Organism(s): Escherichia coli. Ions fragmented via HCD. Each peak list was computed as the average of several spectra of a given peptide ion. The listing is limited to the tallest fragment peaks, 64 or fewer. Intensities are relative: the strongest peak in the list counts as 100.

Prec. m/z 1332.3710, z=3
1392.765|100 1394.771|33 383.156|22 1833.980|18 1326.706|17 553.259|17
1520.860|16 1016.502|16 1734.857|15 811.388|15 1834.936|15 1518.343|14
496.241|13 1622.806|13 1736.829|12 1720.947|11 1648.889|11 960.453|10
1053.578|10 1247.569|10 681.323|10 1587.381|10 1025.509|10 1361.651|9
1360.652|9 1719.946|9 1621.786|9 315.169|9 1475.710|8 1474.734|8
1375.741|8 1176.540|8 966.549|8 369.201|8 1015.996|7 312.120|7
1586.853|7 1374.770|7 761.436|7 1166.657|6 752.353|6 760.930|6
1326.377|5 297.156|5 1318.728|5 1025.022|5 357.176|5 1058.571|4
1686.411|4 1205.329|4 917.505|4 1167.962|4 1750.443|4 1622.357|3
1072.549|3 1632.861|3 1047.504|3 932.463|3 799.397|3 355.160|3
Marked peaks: {"312.120": "b(3)", "355.160": "a(4)", "369.201": "y(3)", "383.156": "b(4)", "496.241": "b(5)", "553.259": "b(6)", "681.323": "b(8)", "752.353": "b(9)", "760.930": "y(14)++", "761.436": "y(14)++ isotope", "811.388": "b(17)++", "932.463": "a(11)", "960.453": "b(11)", "966.549": "y(9)", "1016.502": "b(21)-H2O++", "1025.509": "b(21)++", "1047.504": "b(12)", "1053.578": "y(10)", "1166.657": "y(11)", "1176.540": "b(13)", "1247.569": "b(14)", "1326.377": "parent-H2O+++", "1326.706": "parent-NH3+++", "1360.652": "b(15)", "1361.651": "b(15) isotope", "1374.770": "y(25)++", "1375.741": "y(13)-NH3", "1392.765": "y(13)", "1518.343": "y(28)++", "1520.860": "y(14)", "1586.853": "y(29)++", "1587.381": "y(29)++ isotope", "1621.786": "b(17)", "1622.357": "y(30)++", "1622.806": "b(17) isotope", "1648.889": "y(15)", "1686.411": "y(32)++", "1719.946": "y(16)", "1720.947": "y(16) isotope", "1734.857": "b(18)", "1750.443": "y(34)++"}
Shortlist:
1. Q[Gln->pyro-Glu]EAALGAGAAHSEALNFIVN[Deamidated]TILAQKPELSAQLTAIGHR [85%]
2. Q[Gln->pyro-Glu]EAALGAGAAHSEALN[Deamidated]FIVNTILAQKPELSAQLTAIGHR [10%]
Modified residues: cyclisation to pyroglutamate on Q1 and deamidation on N20 | Chemical formula: C176H284N50O56 | Theoretical neutral mass: 3994.0912 Da | Organism: Escherichia coli